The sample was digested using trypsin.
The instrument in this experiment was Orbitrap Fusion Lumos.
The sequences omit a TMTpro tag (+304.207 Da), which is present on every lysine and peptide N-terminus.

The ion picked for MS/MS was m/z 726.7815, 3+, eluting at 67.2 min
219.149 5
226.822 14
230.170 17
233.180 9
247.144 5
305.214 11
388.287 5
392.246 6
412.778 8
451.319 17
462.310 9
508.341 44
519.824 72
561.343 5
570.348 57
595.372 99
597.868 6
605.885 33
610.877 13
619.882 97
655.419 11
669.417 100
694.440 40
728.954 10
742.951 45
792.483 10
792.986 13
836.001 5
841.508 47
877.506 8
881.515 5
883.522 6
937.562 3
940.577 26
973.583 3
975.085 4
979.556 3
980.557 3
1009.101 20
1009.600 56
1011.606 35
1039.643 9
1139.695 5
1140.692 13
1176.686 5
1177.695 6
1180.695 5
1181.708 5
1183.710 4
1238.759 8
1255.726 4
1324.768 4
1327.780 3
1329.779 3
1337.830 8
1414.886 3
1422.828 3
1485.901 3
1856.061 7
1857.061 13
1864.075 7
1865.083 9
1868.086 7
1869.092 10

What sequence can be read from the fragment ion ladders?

Precursor m/z 726.7815, charge 3+, neutral mass 2177.323 Da.

y fragments, read from the C-terminus, starting with one water and one proton (19.018):
y1 451.319: +432.301 = K(+304.21)
y2 508.341: +57.022 = G
y3 595.372: +87.031 = S
y4 694.440: +99.068 = V
y5 841.508: +147.068 = F
y6 940.577: +99.069 = V
y7 1039.643: +99.066 = V
y8 1140.692: +101.049 = T
y9 1255.726: +115.034 = D
Last y ion to MH+: 922.60 = a gap that could be K(+304.21) + W, after taking off the terminal +304.21

Reading the b ions from the N-terminus, with a proton (1.007) as the start:
b1 392.246: +391.239 = S with the terminal +304.21
b ion 1139.695: +747.449 = a gap (residues unknown)
b ion 1238.759: +99.064 = V
b ion 1337.830: +99.071 = V

Between the cleavages of b 392.246 and y 1255.726, by the precursor mass: 531.37 = a gap that could be K(+304.21) + V

Sequence with mass gaps: S[gap 531.37]DTVVFVSGK.

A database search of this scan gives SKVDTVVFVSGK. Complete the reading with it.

K(tmtpro)V accounts for the 531.37 gap (calc. 531.371).
Total: 2177.324 Da calculated, 2177.323 Da from the precursor.

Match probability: 99%
Annotated peaks: y1 (451.319), y2 (508.341), y3 (595.372), y4 (694.440), y5 (841.508), y6 (940.577), y7 (1039.643), y8 (1140.692), y9 (1255.726), b1 (392.246), b2++ (412.778), b3++ (462.310), b4++ (519.824), b5 (1139.695), b5++ (570.348), b6 (1238.759), b6++ (619.882), b7 (1337.830), b7++ (669.417), b8++ (742.951), b9++ (792.483), b10++ (836.001), b5-H2O++ (561.343), b6-H2O++ (610.877), internal-VF-CO (219.149), internal-VF (247.144), cleaved tag (305.214), b9++ isotope (792.986)